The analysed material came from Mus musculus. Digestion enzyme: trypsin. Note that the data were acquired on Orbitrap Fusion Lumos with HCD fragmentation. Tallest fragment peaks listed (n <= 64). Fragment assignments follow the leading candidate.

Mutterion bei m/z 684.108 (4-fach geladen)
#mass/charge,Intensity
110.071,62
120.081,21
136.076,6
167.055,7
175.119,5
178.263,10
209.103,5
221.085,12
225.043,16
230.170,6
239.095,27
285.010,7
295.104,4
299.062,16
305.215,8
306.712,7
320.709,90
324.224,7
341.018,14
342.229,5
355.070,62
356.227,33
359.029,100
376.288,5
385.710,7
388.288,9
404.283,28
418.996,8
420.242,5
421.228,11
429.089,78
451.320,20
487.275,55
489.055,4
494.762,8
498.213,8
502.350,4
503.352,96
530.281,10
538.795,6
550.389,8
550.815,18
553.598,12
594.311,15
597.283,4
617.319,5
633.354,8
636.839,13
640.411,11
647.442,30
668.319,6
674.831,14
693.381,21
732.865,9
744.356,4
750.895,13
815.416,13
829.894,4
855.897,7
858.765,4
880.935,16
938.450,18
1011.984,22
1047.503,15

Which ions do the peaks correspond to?
175.119 y1 +R
498.213 y3 +YC[Carbamidomethyl]
597.283 y4 +V
668.319 y5 +A
550.815 y6^2 +K[TMTpro]
636.839 y8^2 +GD
693.381 y9^2 +L
750.895 y10^2 +D
815.416 y11^2 +E
880.935 y12^2 +M
938.450 y13^2 +D
1011.984 y14^2 +F
1047.503 y15^2 +A
744.356 y16^3 +H
404.283 b1 +[TMTpro]-V
503.352 b2 +V
640.411 b3 +H
320.709 b3^2
356.227 b4^2 +A
487.275 b6^2 +FD
617.319 b8^2 +ME
674.831 b9^2 +D
376.288 a1
209.103 int HA
110.071 Imm-H
120.081 Imm-F
136.076 Imm-Y
305.215 whole tag

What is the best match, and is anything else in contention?
[TMTpro]-VVHAFDMEDLGDK[TMTpro]AVYC[Carbamidomethyl]R
Assignment confidence: 99%

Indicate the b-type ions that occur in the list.
b1, b2, b3, b4, b6, b8 and b9.

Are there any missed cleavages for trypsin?
Cleavage was missed after K13, for a total of 1.

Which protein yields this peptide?
CDGSH iron-sulfur domain-containing protein 1 (Cisd1, Q91WS0), residues 56 to 73.

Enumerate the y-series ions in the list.
y1, y3, y4, y5, y6, y8, y9, y10, y11, y12, y13, y14, y15 and y16.